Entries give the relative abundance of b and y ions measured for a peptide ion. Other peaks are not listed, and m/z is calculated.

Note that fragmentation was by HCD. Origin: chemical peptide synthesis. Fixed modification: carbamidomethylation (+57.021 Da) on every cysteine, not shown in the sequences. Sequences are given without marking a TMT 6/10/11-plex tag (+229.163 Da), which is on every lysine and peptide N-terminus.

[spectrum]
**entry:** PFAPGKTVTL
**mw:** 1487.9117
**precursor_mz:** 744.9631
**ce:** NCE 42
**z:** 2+
m/z (Th);I;Ion
233.150;5;y2
327.223;7;b1
472.803;1;y7²⁺
474.291;100;b2
528.834;14;b6²⁺
545.328;80;b3
579.358;24;b7²⁺
628.892;11;b8²⁺
642.381;2;b4
679.416;5;b9²⁺
699.403;6;b5
790.524;6;y5
847.545;6;y6
944.598;56;y7
1015.635;11;y8
1056.661;1;b6
1162.703;3;y9

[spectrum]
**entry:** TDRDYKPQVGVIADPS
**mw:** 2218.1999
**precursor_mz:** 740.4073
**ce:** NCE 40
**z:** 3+
m/z (Th);I;Ion
203.103;100;y2
301.677;1;b3²⁺
318.130;8;y3
331.218;1;b1
359.190;6;b4²⁺
446.245;10;b2
602.346;3;b3
619.351;15;b6²⁺
667.877;3;b7²⁺
717.373;9;b4
731.906;24;b8²⁺
781.441;13;b9²⁺
809.951;50;b10²⁺
859.486;20;b11²⁺
880.436;2;b5
916.028;4;b12²⁺
951.546;1;b13²⁺
1009.060;6;b14²⁺

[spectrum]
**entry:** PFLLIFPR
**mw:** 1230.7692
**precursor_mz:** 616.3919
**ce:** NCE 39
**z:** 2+
m/z (Th);I;Ion
175.119;28;y1
272.172;32;y2
419.240;16;y3
474.291;23;b2
532.324;14;y4
587.375;59;b3
645.408;19;y5
700.460;100;b4
758.492;15;y6
813.544;70;b5
905.561;13;y7
960.612;22;b6

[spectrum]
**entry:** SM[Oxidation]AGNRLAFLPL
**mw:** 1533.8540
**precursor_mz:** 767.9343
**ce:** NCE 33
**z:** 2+
m/z (Th);I;Ion
229.155;100;y2
317.202;9;b1
342.239;8;y3
431.724;5;b6²⁺
464.238;3;b2
488.266;2;b7²⁺
523.784;6;b8²⁺
535.275;2;b3
597.319;28;b9²⁺
653.861;66;b10²⁺
702.387;7;b11²⁺
1000.594;2;y9
1071.631;3;y10
1193.630;2;b9
1306.714;7;b10

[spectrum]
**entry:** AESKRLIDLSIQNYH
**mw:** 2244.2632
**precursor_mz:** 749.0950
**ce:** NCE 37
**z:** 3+
m/z (Th);I;Ion
156.077;100;y1
301.207;4;b1
319.140;10;y2
430.250;2;b2
433.183;5;y3
515.824;3;b5²⁺
572.366;3;b6²⁺
628.908;3;b7²⁺
686.422;42;b8²⁺
742.964;5;b9²⁺
786.480;25;b10²⁺
843.022;9;b11²⁺
874.442;2;y7
907.051;20;b12²⁺
908.518;2;y13²⁺
964.073;35;b13²⁺
1045.604;5;b14²⁺

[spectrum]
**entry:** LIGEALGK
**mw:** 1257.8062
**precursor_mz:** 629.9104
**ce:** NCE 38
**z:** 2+
m/z (Th);I;Ion
343.254;100;b1
376.276;19;y1
433.297;46;y2
456.338;46;b2
513.360;13;b3
546.381;26;y3
617.418;34;y4
642.402;35;b4
713.440;29;b5
746.461;8;y5
803.482;60;y6
826.524;17;b6
883.545;8;b7
916.567;51;y7

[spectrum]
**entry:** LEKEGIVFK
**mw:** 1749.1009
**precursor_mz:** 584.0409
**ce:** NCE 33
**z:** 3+
m/z (Th);I;Ion
479.802;67;b4²⁺
508.313;33;b5²⁺
523.344;67;y2
564.855;100;b6²⁺
614.389;67;b7²⁺
622.413;33;y3

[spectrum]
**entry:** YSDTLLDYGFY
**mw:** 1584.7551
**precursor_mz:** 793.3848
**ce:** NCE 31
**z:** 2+
m/z (Th);I;Ion
182.081;9;y1
329.150;12;y2
386.171;1;y3
393.234;3;b1
480.266;2;b2
549.234;1;y4
595.292;11;b3
696.340;26;b4
809.424;58;b5
922.508;28;b6
1037.535;100;b7
1200.599;13;b8
1257.620;43;b9
1404.688;2;b10

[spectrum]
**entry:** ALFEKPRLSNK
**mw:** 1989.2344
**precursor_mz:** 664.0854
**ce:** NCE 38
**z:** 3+
m/z (Th);I;Ion
301.207;80;b1
376.276;40;y1
414.291;40;b2
472.298;20;y6²⁺
650.927;100;y7²⁺
690.402;40;b4
715.448;20;y8²⁺
788.982;40;y9²⁺
845.524;60;y10²⁺

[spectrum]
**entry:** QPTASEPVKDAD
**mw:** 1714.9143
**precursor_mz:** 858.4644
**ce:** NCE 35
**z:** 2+
m/z (Th);I;Ion
358.229;100;b1
437.248;1;y6²⁺
455.282;3;b2
556.329;7;b3
627.366;6;b4
677.367;13;y4
679.854;2;y11²⁺
698.914;6;b9²⁺
714.398;6;b5
756.427;19;b10²⁺
791.946;3;b11²⁺
843.441;12;b6
873.488;41;y6
940.494;1;b7
1002.531;4;y7
1039.562;5;b8
1089.562;9;y8
1160.600;5;y9
1261.647;2;y10
1358.700;27;y11

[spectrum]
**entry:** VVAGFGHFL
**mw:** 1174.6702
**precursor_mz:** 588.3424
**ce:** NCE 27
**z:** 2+
m/z (Th);I;Ion
279.170;8;y2
329.239;2;b1
416.229;5;y3
428.307;2;b2
449.261;100;b7²⁺
473.251;4;y4
499.344;2;b3
522.795;47;b8²⁺
556.366;3;b4
703.434;5;b5
760.456;23;b6
897.514;5;b7

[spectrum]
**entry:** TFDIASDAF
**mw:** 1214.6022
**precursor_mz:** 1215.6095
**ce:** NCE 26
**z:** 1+
m/z (Th);I;Ion
331.218;6;b1
478.286;6;b2
593.313;59;b3
706.397;40;b4
777.434;43;b5
864.466;18;b6
979.493;100;b7
1050.531;50;b8

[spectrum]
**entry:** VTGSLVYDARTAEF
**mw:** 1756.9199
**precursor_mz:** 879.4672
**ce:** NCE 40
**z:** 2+
m/z (Th);I;Ion
166.086;4;y1
295.129;3;y2
329.239;47;b1
430.286;15;b2
467.214;1;y4
487.308;13;b3
574.340;36;b4
623.315;5;y5
646.364;4;b10²⁺
687.424;41;b5
694.352;100;y6
786.492;30;b6
796.928;3;b13²⁺
809.379;3;y7
949.556;6;b7
972.442;3;y8
1064.583;18;b8
1071.510;3;y9
1135.620;3;b9
1184.595;2;y10
1271.627;2;y11
1328.648;4;y12
1429.696;9;y13